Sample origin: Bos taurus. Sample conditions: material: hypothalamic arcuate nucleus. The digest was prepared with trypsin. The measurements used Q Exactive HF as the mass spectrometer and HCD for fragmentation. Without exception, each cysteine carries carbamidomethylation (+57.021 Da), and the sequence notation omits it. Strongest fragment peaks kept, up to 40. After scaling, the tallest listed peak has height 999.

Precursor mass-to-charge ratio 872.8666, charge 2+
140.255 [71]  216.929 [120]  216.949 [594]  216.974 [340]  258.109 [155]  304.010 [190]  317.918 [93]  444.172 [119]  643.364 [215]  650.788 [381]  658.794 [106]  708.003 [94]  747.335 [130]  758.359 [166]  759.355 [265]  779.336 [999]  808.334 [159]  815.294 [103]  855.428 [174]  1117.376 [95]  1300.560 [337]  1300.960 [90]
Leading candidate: NSWGEPWGEHGWM(ox)R 60%; or anything else 40%
Measured neutral mass: 1743.719 Da
Peak annotations: 1300.560 y10, 650.788 y10++